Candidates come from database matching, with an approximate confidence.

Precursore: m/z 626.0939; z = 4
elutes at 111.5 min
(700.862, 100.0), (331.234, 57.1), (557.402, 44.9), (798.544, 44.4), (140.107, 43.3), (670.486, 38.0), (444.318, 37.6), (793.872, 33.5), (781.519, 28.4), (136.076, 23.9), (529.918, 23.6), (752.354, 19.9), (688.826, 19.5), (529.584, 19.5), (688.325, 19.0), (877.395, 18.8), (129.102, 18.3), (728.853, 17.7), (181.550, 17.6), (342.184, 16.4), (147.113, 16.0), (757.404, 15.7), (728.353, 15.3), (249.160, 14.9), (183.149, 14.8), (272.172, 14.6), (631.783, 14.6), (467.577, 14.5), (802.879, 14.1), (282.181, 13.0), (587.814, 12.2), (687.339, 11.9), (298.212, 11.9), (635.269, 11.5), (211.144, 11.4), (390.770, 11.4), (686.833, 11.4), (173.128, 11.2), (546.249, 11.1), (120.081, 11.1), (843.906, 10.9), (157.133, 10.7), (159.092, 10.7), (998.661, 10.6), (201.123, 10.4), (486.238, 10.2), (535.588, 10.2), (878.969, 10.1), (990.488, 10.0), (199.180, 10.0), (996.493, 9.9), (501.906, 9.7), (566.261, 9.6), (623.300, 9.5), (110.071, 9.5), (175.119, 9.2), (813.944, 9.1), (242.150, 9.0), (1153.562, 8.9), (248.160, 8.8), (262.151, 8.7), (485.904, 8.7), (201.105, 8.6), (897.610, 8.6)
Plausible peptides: {"MPLATSTDHGHNLQTVQLLIK(+56.03)K": "90%"}
Modified residues: propionylation on K21; Formula: C110H185N31O33S; Monoisotopic mass: 2500.3472 Da; Mass error: -0.3 ppm; Intensity explained: 44%; Bond coverage: 11 of 21; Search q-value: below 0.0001; Protein: Spectrin beta chain, non-erythrocytic 1 (SPTBN1, Q01082); Organism: Homo sapiens; Residues the ladder does not order: M1-L3, A4-N12
Marked peaks:
| m/z | ion |
|---|---|
| 147.113 | y1 |
| 331.234 | y2 |
| 444.318 | y3 |
| 557.402 | y4 |
| 670.486 | y5 |
| 798.544 | y6 |
| 897.610 | y7 |
| 998.661 | y8 |
| 342.184 | b3 |
| 631.783 | b12^2+ |
| 688.325 | b13^2+ |
| 752.354 | b14^2+ |
| 501.906 | b14^3+ |
| 802.879 | b15^2+ |
| 535.588 | b15^3+ |
| 129.102 | y1-H2O |
| 781.519 | y6-NH3 |
| 793.872 | b15-H2O^2+ |
| 843.906 | b16-NH3^2+ |
| 201.105 | a2 |
| 282.181 | internal PLA |
| 110.071 | imm(H) |
| 688.826 | b13^2+ iso1 |

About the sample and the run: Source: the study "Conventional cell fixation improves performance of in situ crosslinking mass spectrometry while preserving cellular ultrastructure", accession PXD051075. Organisms in this study: Escherichia coli and Homo sapiens. Sample details: strain: A549; material: cells; treatment: 4% formaldehyde fixation; dose: 1 mM labeling reagent; time: 30 min labeling; medium: Ham's F-12K with 10% FBS. Proteins were digested with trypsin. The peptide ions were fragmented by HCD; the mass spectrometer was Orbitrap Eclipse.